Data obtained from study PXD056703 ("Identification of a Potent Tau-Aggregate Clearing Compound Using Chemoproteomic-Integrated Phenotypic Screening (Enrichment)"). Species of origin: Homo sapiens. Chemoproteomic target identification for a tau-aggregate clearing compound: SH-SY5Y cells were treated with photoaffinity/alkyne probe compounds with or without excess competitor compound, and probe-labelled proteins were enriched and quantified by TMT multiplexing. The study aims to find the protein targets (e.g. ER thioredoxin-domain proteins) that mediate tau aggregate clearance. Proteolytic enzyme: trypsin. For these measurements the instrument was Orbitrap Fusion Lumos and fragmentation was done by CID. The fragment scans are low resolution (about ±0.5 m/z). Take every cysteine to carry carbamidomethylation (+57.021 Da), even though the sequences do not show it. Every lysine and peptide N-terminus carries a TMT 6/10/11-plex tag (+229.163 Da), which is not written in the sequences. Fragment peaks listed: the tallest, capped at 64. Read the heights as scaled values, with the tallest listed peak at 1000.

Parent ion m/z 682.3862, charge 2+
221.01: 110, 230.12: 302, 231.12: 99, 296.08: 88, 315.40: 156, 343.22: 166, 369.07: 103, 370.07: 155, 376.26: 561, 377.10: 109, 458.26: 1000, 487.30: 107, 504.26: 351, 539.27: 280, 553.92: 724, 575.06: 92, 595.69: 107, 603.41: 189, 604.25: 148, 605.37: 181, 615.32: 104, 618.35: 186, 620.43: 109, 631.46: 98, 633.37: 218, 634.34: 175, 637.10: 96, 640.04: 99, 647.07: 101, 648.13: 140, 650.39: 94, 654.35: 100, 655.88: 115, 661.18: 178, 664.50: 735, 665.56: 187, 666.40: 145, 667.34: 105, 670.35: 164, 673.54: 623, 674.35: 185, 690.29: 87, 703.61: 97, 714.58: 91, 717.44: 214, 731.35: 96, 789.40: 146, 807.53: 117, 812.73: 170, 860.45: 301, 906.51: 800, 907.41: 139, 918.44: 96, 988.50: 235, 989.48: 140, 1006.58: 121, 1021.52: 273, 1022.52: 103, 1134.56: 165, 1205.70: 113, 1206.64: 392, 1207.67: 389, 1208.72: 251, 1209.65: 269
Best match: LDCLEQK 99%
Mods: only the fixed ones | Molecular formula: C53[13C]8H104N12[15N]2O18S | Explained intensity: 39% | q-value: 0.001 | From protein: Centrosomal protein of 44 kDa (CEP44, Q9C0F1) | Order not shown by the fragments: none
Labelled peaks:
b1: 343.22
y1: 376.26
y1 iso1: 377.10
b2: 458.26
y2-NH3: 487.30
y2: 504.26
b3: 618.35
y3: 633.37
precursor-H2O²⁺: 673.54
b4: 731.35
b5: 860.45
y5: 906.51
y5 iso1: 907.41
b6: 988.50
b6 iso1: 989.48
y6: 1021.52
y6 iso1: 1022.52